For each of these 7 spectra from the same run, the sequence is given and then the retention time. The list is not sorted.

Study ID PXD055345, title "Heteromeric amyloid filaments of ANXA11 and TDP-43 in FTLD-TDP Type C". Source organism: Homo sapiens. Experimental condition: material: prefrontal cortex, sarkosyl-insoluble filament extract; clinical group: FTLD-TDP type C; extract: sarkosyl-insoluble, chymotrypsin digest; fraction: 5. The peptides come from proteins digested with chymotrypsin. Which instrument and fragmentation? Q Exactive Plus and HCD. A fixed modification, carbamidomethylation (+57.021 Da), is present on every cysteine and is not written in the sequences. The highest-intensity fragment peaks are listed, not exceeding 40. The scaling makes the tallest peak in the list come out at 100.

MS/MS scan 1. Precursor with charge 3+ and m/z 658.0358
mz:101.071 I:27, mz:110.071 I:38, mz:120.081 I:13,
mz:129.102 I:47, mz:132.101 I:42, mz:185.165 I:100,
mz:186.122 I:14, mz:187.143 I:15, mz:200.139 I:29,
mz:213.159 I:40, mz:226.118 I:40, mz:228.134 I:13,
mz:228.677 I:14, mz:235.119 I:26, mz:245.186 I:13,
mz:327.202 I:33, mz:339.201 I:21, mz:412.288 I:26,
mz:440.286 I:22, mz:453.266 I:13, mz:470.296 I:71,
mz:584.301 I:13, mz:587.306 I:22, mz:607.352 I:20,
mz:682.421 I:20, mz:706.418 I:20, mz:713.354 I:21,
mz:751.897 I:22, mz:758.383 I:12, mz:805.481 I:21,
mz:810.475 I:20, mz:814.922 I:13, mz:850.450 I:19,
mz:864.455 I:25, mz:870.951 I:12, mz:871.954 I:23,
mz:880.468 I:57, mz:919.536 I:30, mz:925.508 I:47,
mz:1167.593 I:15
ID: VLVRVDQDQNVVHPQLL
Reliability: secure
Matched peaks:
132.101,y1
245.186,y2
470.296,y4
607.352,y5
706.418,y6
805.481,y7
919.536,y8
880.468,y15 2+
213.159,b2
682.421,b6
810.475,b7
925.508,b8
1167.593,b10
584.301,b10 2+
751.897,b13 2+
864.455,b15 2+
453.266,y4-NH3
871.954,y15-NH3 2+
185.165,a2
226.118,PQ internal
235.119,HP internal
339.201,PQL internal
101.071,immonium Q
110.071,immonium H
Retention time: 86.3 min

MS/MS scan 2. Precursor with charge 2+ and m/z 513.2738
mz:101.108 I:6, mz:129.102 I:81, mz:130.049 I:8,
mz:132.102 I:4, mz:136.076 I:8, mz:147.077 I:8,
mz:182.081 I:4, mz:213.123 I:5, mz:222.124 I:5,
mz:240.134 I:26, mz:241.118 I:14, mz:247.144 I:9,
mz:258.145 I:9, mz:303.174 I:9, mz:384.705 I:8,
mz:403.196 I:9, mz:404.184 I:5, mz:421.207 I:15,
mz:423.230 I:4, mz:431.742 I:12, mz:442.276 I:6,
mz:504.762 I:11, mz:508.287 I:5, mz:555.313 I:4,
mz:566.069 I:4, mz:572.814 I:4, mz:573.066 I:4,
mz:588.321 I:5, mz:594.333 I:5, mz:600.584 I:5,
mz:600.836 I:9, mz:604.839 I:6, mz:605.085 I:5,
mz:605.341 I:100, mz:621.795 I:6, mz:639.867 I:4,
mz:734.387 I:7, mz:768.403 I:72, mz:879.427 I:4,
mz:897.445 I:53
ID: KEYPAVRY
Reliability: secure
Matched peaks:
182.081,y1
508.287,y4
605.341,y5
303.174,y5 2+
768.403,y6
384.705,y6 2+
897.445,y7
258.145,b2
421.207,b3
879.427,y7-H2O
240.134,b2-H2O
241.118,b2-NH3
403.196,b3-H2O
404.184,b3-NH3
101.108,a1
504.762,prec-NH3 2+
136.076,immonium Y
Retention time: 32.1 min

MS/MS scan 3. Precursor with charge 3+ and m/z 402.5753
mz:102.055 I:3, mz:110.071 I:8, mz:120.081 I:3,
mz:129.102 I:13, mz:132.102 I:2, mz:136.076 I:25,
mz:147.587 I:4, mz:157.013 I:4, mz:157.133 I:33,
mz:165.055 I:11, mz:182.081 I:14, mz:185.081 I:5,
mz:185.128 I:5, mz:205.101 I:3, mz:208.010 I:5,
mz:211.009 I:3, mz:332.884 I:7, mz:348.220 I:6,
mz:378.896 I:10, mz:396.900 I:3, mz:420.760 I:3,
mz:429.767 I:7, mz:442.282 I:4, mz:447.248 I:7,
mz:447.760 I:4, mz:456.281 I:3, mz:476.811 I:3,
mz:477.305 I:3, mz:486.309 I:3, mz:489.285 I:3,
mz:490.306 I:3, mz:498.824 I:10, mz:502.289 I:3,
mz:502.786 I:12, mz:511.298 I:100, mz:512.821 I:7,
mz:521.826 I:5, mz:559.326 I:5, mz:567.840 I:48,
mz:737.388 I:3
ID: ALKRQGRTLY
Reliability: secure
Matched peaks:
182.081,y1
737.388,y6
447.248,y7 2+
511.298,y8 2+
567.840,y9 2+
378.896,y9 3+
185.128,b2
456.281,b8 2+
512.821,b9 2+
502.289,y8-H2O 2+
502.786,y8-NH3 2+
559.326,y9-NH3 2+
157.133,a2
396.900,prec-NH3 3+
136.076,immonium Y
Retention time: 28.2 min

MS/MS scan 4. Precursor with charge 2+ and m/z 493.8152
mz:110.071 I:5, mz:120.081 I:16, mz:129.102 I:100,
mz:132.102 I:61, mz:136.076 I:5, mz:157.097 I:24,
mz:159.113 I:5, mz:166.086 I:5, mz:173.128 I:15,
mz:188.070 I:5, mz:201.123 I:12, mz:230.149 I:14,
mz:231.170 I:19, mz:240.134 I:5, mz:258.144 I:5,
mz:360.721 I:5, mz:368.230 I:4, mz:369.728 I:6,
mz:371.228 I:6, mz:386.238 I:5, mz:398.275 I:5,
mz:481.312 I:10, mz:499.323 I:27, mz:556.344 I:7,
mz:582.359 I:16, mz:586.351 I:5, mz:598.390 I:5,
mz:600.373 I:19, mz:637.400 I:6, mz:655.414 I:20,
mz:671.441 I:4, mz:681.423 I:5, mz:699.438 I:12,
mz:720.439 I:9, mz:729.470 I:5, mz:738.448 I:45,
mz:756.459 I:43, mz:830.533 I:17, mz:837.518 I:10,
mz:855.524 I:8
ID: GVTKIGVTVL
Reliability: secure
Matched peaks:
132.102,y1
231.170,y2
830.533,y8
157.097,b2
258.144,b3
386.238,b4
499.323,b5
556.344,b6
655.414,b7
756.459,b8
855.524,b9
240.134,b3-H2O
368.230,b4-H2O
481.312,b5-H2O
637.400,b7-H2O
738.448,b8-H2O
369.728,b8-H2O 2+
837.518,b9-H2O
129.102,a2
230.149,a3
173.128,VT-CO internal
201.123,VT internal
371.228,IGVT internal
398.275,KIGV internal
Retention time: 77.8 min

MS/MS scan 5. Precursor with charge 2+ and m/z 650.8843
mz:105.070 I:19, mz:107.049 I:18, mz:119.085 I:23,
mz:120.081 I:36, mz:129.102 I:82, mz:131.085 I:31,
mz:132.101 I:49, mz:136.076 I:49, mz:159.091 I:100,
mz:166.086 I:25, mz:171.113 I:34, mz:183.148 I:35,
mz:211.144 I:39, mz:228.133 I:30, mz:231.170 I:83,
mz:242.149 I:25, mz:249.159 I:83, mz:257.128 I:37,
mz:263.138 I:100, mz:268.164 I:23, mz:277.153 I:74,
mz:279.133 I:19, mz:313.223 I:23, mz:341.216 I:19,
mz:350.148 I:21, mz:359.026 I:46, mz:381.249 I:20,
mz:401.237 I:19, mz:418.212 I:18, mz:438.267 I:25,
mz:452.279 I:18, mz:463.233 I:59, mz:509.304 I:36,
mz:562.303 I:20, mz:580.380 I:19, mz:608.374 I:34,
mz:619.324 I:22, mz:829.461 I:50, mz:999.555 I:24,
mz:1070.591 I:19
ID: IYWVGPIIGAVL
Reliability: secure
Matched peaks:
132.101,y1
231.170,y2
277.153,b2
463.233,b3
562.303,b4
619.324,b5
829.461,b7
999.555,b9
1070.591,b10
341.216,y4-H2O
249.159,a2
171.113,IG internal
183.148,PI-CO internal
211.144,PI internal
228.133,GAV internal
242.149,IGA internal
268.164,GPI internal
350.148,YW internal
381.249,GPII internal
136.076,immonium Y
159.091,immonium W
Retention time: 99.0 min

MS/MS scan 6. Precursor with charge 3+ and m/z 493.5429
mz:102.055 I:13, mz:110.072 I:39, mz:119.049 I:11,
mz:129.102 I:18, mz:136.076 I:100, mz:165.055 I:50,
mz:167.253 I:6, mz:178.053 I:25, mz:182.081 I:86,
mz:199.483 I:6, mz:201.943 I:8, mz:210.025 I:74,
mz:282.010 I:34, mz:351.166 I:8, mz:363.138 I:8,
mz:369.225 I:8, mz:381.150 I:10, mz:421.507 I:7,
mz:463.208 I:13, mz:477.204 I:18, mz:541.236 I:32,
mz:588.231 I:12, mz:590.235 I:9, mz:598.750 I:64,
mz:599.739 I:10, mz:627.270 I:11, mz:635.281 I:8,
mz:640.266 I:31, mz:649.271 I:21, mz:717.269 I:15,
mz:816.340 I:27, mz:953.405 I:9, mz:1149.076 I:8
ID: DSRNDEVHQDTY
Reliability: secure
Matched peaks:
182.081,y1
588.231,b5
717.269,b6
816.340,b7
953.405,b8
477.204,b8 2+
541.236,b9 2+
598.750,b10 2+
649.271,b11 2+
590.235,b10-NH3 2+
640.266,b11-H2O 2+
381.150,HQD internal
102.055,immonium E
110.072,immonium H
136.076,immonium Y
Retention time: 18.1 min

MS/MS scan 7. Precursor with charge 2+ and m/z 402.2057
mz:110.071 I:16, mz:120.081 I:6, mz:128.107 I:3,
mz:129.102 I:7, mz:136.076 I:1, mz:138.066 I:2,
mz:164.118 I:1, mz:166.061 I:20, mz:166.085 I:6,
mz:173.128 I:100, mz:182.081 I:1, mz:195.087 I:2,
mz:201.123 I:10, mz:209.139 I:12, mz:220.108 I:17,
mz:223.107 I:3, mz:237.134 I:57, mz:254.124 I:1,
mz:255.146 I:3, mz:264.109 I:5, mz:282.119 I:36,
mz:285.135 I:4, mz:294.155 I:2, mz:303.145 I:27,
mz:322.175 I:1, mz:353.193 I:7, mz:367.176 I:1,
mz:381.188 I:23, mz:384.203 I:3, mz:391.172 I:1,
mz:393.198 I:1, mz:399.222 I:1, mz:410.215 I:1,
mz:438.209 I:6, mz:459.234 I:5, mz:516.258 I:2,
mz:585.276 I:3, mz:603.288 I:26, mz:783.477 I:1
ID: SLSGHVGF
Reliability: secure
Matched peaks:
166.085,y1
223.107,y2
322.175,y3
459.234,y4
516.258,y5
603.288,y6
201.123,b2
585.276,y6-H2O
173.128,a2
393.198,prec-H2O 2+
195.087,GH internal
209.139,HV-CO internal
237.134,HV internal
264.109,SGH-H2O internal
282.119,SGH internal
294.155,GHV internal
381.188,SGHV internal
110.071,immonium H
120.081,immonium F
Retention time: 51.9 min